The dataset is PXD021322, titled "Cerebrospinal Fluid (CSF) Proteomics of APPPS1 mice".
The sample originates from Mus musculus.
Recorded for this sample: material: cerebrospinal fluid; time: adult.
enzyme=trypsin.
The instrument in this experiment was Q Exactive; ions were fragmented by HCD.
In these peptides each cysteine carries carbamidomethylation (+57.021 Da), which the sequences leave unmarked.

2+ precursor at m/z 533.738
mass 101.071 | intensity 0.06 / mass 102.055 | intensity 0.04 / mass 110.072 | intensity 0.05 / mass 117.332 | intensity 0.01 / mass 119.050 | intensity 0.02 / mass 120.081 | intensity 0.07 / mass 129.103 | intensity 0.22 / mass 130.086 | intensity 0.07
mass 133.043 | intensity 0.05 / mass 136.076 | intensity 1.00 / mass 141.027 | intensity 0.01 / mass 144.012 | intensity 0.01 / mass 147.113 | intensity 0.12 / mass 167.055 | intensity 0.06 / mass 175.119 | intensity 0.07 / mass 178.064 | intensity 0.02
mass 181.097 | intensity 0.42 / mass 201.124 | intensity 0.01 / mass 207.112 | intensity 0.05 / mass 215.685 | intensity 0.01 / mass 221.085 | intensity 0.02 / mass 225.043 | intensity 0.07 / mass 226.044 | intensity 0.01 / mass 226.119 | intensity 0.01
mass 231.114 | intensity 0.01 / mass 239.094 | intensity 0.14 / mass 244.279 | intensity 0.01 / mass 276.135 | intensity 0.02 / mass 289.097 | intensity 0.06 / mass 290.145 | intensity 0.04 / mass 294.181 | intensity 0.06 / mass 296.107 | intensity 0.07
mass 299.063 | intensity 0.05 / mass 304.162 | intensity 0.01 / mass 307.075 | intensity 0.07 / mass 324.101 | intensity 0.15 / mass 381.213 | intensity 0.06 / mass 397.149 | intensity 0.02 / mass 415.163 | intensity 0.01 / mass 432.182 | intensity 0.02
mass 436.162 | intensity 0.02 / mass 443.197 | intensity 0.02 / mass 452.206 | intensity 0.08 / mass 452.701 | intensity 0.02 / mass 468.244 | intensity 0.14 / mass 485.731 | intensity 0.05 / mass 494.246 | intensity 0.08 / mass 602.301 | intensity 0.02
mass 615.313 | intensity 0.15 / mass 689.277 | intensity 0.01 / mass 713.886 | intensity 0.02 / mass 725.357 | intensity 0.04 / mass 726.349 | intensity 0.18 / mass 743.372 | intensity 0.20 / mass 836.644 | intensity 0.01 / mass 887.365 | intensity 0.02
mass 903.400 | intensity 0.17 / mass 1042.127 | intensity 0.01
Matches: {"YCQFSSFK": 0.99}
Theoretical neutral mass: 1065.4590 Da
Matched intensity: 66%
Source protein: Dickkopf-related protein 3 (Dkk3, Q9QUN9)
Protein positions: 158-165
Observed mass: 1065.461 Da
Order not fixed by the main ion series: none
Peaks accounted for:
y1 147.11
y2 294.18
y3 381.21
y4 468.24
y5 615.31
y6 743.37
y7 903.40
y7(2+) 452.21
b2 324.10
y1-H2O 129.10
y1-NH3 130.09
y6-H2O 725.36
y6-NH3 726.35
y7-H2O(2+) 443.20
a2 296.11
int(QF) 276.14
int(CQ) 289.10
int(CQF) 436.16
Q immonium 101.07
F immonium 120.08
C(cam) immonium 133.04
Y immonium 136.08